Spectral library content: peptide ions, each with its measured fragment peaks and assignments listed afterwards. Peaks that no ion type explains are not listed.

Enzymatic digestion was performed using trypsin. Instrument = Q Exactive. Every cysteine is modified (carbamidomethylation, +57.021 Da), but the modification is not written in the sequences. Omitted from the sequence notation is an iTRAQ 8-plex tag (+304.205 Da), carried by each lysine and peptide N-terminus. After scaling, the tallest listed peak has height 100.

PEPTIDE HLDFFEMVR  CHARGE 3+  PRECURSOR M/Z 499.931
104.053 4 immonium M
110.071 100 immonium H
112.087 2 immonium R-NH3
158.092 5 y1-NH3
175.119 21 y1
203.121 2 y3^2+
221.638 35 b1^2+
257.160 6 y2-NH3
274.187 4 y2
278.179 2 b2^2+
305.209 30 tag ion
335.693 27 b3^2+
388.202 5 y3-NH3
405.228 10 y3
409.227 4 b4^2+
410.169 3 int. DFF
414.272 12 a1
424.186 4 int. FFE
442.268 29 b1
534.269 15 y4
539.213 2 int. DFFE
670.377 4 b3
681.335 12 y5
828.406 18 y6
943.435 15 y7
1056.507 5 y8
Est. probability: 0.99

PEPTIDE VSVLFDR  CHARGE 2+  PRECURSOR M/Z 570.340
112.087 9 immonium R-NH3
158.092 12 y1-NH3
175.119 100 y1
273.120 12 y2-NH3
290.147 3 y2
305.208 13 tag ion
376.283 3 a1
404.277 23 b1
420.187 4 y3-NH3
437.215 8 y3
473.298 8 b2-H2O
491.307 11 b2
550.295 5 y4
590.377 12 b3
649.357 3 y5
703.459 10 b4
736.394 31 y6
Est. probability: 0.99

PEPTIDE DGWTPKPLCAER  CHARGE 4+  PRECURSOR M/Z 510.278
112.087 6 immonium R-NH3
158.092 10 y1-NH3
159.092 73 immonium W
175.119 80 y1
305.209 32 tag ion
371.174 8 int. PLC
373.187 24 y6^2+
420.234 71 b1
477.257 60 b2
535.228 32 y4
637.860 62 y8^2+
648.314 26 y5
663.336 24 b3
745.366 100 y6
764.382 9 b4
Est. probability: 0.99

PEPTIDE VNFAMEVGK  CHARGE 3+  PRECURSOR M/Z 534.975
102.055 19 immonium E
104.053 48 immonium M
129.101 3 int. VG-CO
157.097 3 int. VG
175.089 3 int. AM-CO
203.084 3 int. AM
233.094 3 int. ME-CO
254.671 3 y2^2+
261.089 22 int. ME
305.211 17 tag ion
376.280 4 a1
404.277 39 b1
451.314 35 y1
490.323 3 a2
508.336 100 y2
518.320 96 b2
607.404 26 y3
637.389 20 a3
665.386 72 b3
708.428 12 a4
718.438 4 y4-H2O
736.425 79 b4
867.465 34 b5
996.511 20 b6
Est. probability: 0.99

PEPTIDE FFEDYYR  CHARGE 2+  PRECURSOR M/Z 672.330
112.087 5 immonium R-NH3
136.075 90 immonium Y
158.092 21 y1-NH3
175.118 78 y1
305.212 6 tag ion
321.155 28 y2-NH3
338.180 8 y2
392.142 8 int. FED
452.273 36 b1
484.217 6 y3-NH3
501.244 100 y3
571.351 7 a2
599.342 8 b2
616.269 25 y4
745.306 9 y5
843.415 33 b4
892.375 37 y6
Est. probability: 0.99